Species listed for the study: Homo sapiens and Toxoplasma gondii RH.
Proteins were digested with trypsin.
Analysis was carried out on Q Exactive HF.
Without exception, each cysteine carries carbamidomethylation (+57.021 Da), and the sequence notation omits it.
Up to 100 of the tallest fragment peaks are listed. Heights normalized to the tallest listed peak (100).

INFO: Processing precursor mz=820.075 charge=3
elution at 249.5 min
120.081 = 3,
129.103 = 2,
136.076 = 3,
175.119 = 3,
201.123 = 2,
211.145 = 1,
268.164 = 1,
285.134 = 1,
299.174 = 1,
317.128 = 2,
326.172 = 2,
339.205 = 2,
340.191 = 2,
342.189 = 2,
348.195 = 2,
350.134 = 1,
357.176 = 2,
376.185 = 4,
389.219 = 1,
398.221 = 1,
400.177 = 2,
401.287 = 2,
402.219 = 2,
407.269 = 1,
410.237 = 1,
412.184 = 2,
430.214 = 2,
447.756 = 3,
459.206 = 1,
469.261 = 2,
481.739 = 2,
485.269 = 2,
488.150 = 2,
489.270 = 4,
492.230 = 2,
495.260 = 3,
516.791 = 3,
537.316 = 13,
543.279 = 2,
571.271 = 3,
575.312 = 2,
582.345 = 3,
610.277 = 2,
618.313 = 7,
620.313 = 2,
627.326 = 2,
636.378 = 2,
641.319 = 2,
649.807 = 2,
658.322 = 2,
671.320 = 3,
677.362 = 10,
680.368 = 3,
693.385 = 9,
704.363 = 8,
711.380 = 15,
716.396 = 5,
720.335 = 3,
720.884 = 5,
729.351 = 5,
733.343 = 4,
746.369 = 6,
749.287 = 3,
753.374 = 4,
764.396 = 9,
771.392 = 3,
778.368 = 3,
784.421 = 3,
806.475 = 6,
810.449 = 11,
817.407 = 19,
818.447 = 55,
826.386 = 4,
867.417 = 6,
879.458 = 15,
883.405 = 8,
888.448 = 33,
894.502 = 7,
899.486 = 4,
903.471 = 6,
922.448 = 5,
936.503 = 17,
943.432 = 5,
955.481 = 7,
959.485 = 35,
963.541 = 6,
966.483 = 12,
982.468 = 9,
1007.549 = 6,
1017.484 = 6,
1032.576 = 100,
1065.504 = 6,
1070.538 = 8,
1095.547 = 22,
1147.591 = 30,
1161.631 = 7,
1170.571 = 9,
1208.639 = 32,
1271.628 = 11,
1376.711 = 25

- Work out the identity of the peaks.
  y3: 376.185
y4: 489.270
y5: 618.313
y6: 746.369
y7: 817.407
y8: 888.448
y9: 959.485
b2: 285.134
b3: 398.221
b4: 469.261
b5: 582.345
b6: 711.380
b7: 810.449
b10++: 543.279
y1-H2O: 129.103
y6-NH3: 729.351
b9-H2O: 936.503
internal EIN: 357.176
imm(F): 120.081

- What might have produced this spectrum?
  FHLALEVGSMDDALAAAQEINDK [99%]

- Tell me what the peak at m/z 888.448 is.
  What appears at m/z 888.448 is y8, namely the last 8 residues (AAQEINDK), charge 1+.